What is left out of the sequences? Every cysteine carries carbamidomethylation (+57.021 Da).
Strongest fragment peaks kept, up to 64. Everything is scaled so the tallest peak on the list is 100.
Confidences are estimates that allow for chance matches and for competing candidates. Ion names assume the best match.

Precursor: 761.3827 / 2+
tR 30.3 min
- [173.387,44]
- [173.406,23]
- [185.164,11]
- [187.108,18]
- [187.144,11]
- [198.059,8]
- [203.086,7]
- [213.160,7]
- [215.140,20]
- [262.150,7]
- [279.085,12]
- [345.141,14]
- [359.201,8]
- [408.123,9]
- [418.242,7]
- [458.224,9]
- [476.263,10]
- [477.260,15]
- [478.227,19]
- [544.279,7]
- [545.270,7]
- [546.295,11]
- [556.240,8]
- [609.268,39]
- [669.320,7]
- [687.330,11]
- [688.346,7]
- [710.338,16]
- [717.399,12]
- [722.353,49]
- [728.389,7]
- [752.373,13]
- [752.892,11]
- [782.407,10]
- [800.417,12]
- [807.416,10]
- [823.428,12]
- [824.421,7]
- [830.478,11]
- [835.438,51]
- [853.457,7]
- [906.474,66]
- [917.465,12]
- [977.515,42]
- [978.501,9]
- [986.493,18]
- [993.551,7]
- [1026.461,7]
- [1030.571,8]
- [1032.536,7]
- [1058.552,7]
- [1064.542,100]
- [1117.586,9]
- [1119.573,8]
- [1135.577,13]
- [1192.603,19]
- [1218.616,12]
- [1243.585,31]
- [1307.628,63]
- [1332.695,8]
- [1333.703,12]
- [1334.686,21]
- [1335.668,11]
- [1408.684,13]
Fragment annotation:
mz,ion
478.227,y4
609.268,y5 +M
722.353,y6 +I
835.438,y7 +L
906.474,y8 +A
977.515,y9 +A
1064.542,y10 +S
1135.577,y11 +A
1192.603,y12 +G
1307.628,y13 +D
1408.684,y14 +T
215.140,b2 +IT
458.224,b5 +DGA
687.330,b8 +SAA
800.417,b9 +L
1218.616,b13
669.320,b8-H2O
782.407,b9-H2O
187.144,a2
752.373,prec-H2O++
345.141,int TDGA
Sequence: ITDGASAALIMSSER
Confidence in the match: very strong
Next best: nothing close
PTMs: none; Formula: C62H108N18O24S; Calculated mass: 1520.7505 Da; Bonds covered: 12 of 14; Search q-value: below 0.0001; From protein: Beta-ketoadipyl-CoA thiolase (pcaF1, A0A0D8FWB8); Observed mass: 1520.751 Da; Cleavage: one end was not made by the enzyme; Order not shown by the fragments: E14-R15

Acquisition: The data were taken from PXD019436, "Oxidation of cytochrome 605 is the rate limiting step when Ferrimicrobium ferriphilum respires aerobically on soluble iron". Source species: Ferrimicrobium acidiphilum DSM 19497. Conditions of this sample: run type: fraction series; strain: DSM 19497; material: cells; fraction: basic reverse phase fraction 09. Protease: trypsin. Acquired on Orbitrap Fusion with HCD.